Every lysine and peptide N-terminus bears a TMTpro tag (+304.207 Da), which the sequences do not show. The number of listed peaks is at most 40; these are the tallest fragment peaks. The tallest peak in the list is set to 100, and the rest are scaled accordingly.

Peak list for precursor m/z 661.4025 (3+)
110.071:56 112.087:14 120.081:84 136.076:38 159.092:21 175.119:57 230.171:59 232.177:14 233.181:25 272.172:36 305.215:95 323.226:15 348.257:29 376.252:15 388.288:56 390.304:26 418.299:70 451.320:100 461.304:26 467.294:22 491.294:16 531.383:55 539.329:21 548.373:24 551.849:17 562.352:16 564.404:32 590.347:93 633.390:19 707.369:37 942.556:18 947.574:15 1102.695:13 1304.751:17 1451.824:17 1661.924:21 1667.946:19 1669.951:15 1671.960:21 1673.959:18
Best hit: LLFSDGEKVIPR
Conf.: near certain
Mods: only the fixed ones; Matched intensity: 38%; Protein match: Deoxynucleotidyltransferase terminal-interacting protein 1 (DNTTIP1, Q9H147); Location: 127-138; Taxon: Homo sapiens; Neutral mass: 1981.186 Da; Order not fixed by the main ion series: S4-D5, G6-I10
Identified fragments:
112.087 imm(R-NH3)
120.081 imm(F)
175.119 y1
272.172 y2
305.215 intact tag
390.304 a1
418.299 b1
467.294 y4-NH3
531.383 b2
551.849 y7++
1102.695 y7
1304.751 y9
1451.824 y10

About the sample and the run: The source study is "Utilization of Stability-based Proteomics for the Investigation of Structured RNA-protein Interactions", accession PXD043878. The biological source of the sample is Homo sapiens. Sample conditions: strain: LNCaP; material: nuclear lysate. Digestion enzyme: trypsin. Spectra from Orbitrap Exploris 480, fragmentation method HCD.